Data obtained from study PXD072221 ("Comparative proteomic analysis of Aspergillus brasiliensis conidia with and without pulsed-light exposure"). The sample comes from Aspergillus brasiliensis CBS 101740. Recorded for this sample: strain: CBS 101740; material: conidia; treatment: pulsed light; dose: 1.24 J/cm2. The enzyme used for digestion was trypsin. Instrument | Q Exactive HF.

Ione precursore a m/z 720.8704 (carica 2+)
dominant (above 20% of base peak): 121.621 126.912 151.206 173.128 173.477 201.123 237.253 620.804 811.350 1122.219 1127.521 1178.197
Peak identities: y7 811.350, y10 +TSK 1127.521, y11++ +L 620.804, b2 +SI 201.123, a2 173.128
Candidates: {"SILTSKGEDSFTR": "strong"}
Modified residues: none
Monoisotopic mass: 1439.7256 Da
Mass error: +0.4 ppm
Bonds covered: 3 of 12
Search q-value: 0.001
Protein's organism: Aspergillus brasiliensis
Neutral mass: 1439.726 Da
Order not shown by the fragments: S1-I2, T4-K6, G7-R13